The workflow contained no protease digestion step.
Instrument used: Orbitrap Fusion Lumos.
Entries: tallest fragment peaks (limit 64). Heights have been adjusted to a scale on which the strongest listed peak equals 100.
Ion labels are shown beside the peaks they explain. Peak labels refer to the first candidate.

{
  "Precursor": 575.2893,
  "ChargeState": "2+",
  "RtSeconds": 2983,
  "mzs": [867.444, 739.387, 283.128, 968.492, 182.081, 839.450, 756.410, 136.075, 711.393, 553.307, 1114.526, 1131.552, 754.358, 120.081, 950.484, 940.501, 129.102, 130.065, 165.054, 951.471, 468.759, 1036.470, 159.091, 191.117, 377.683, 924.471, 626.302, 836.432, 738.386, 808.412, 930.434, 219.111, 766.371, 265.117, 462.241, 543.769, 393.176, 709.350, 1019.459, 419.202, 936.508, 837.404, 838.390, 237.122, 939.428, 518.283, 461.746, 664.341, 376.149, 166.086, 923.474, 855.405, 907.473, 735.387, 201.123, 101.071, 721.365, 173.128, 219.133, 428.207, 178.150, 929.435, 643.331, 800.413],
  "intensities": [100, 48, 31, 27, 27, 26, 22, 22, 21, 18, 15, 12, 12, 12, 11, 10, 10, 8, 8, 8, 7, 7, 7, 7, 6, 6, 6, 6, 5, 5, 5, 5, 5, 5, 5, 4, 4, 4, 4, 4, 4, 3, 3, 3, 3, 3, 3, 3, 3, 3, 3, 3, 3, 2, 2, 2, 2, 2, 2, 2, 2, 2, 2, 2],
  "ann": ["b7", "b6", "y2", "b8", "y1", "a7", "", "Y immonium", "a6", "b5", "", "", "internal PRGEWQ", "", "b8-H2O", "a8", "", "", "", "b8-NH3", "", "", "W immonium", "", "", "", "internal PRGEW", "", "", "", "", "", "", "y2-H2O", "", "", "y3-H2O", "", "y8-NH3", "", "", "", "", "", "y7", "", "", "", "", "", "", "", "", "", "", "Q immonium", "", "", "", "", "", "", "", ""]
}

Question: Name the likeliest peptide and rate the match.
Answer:
1. LPRGEWQTY | very strong, 99%